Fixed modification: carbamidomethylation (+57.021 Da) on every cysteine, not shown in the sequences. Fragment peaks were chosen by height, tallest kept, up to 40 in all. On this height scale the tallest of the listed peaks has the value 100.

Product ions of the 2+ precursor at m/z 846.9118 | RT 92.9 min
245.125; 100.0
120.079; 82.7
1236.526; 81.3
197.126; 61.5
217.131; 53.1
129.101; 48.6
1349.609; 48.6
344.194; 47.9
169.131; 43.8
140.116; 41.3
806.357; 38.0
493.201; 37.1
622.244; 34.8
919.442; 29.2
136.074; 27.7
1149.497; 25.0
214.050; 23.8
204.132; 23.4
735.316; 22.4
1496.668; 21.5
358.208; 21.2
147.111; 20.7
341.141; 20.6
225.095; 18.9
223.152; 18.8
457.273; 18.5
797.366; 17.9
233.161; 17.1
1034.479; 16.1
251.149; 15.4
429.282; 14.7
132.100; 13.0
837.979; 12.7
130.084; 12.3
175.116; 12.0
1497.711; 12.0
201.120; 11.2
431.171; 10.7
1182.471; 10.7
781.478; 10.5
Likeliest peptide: VPFISDDLALECEGK
Chance of being right: 0.99
Mods: only the fixed ones | Chemical formula: C74H117N17O26S | Monoisotopic mass: 1691.8076 Da | Error: +0.8 ppm | Matched intensity: 79% | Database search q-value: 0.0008 | Measured neutral mass: 1691.809 Da | Order not fixed by the main ion series: C12-E13
Peaks accounted for:
245.125; 100.0 (internal PF)
120.079; 82.7 (immonium F)
1236.526; 81.3 (y11)
197.126; 61.5 (b2)
217.131; 53.1 (internal PF-28)
129.101; 48.6 (y1-18)
1349.609; 48.6 (y12)
344.194; 47.9 (b3)
169.131; 43.8 (a2)
140.116; 41.3 (unassigned)
806.357; 38.0 (y7)
493.201; 37.1 (y4)
622.244; 34.8 (y5)
919.442; 29.2 (y8)
136.074; 27.7 (unassigned)
1149.497; 25.0 (y10)
214.050; 23.8 (unassigned)
204.132; 23.4 (y2)
735.316; 22.4 (y6)
1496.668; 21.5 (y13)
358.208; 21.2 (internal PFI)
147.111; 20.7 (y1)
341.141; 20.6 (unassigned)
225.095; 18.9 (unassigned)
223.152; 18.8 (unassigned)
457.273; 18.5 (b4)
797.366; 17.9 (y14(2+))
233.161; 17.1 (unassigned)
1034.479; 16.1 (y9)
251.149; 15.4 (unassigned)
429.282; 14.7 (a4)
132.100; 13.0 (unassigned)
837.979; 12.7 (unassigned)
130.084; 12.3 (y1-17)
175.116; 12.0 (unassigned)
1497.711; 12.0 (unassigned)
201.120; 11.2 (internal IS)
431.171; 10.7 (internal ISDD)
1182.471; 10.7 (unassigned)
781.478; 10.5 (unassigned)

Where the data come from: Experimental condition: organism: Nicotiana benthamiana. Digestion protease: trypsin. Instrument and fragmentation method: Orbitrap Exploris 480, HCD.